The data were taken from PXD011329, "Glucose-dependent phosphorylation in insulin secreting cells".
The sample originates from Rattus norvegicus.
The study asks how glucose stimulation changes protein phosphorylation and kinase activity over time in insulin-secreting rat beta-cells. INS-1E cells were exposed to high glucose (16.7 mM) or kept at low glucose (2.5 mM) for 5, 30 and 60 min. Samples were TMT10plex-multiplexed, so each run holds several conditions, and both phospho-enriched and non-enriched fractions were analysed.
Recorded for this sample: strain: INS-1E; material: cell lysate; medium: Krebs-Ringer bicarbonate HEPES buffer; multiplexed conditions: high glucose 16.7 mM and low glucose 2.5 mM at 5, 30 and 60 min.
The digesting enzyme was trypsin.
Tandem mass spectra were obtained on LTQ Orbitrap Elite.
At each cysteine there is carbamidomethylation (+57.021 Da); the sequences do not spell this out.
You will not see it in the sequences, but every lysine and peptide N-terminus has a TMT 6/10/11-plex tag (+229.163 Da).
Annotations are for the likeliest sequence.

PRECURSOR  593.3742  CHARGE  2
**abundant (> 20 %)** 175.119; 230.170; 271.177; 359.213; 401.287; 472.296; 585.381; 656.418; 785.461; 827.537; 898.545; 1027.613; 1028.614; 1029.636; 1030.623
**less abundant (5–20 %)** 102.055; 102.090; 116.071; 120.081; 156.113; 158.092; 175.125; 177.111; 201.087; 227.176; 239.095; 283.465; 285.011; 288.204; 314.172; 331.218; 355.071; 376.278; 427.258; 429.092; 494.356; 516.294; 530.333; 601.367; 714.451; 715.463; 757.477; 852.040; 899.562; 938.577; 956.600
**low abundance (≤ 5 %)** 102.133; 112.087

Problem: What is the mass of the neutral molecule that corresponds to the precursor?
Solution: By the relation M = (m/z − 1.00728) × 2, M is 1184.734 Da.

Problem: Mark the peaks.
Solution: 175.12 [y1], 288.20 [y2], 401.29 [y3], 530.33 [y4], 601.37 [y5], 714.45 [y6], 827.54 [y7], 359.21 [b1], 472.30 [b2], 585.38 [b3], 656.42 [b4], 785.46 [b5], 898.55 [b6], 158.09 [y1-NH3], 271.18 [y2-NH3], 331.22 [a1], 201.09 [internal AE], 227.18 [internal LL], 314.17 [internal LAE], 427.26 [internal LLAE], 102.06 [imm(E)], 112.09 [imm(R-NH3)], 230.17 [cleaved tag]

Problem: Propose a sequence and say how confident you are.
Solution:
* ELLAELLR [99%]

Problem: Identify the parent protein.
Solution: FAST kinase domain-containing protein 4 (Tbrg4, Q5M9G9), residues 200 to 207.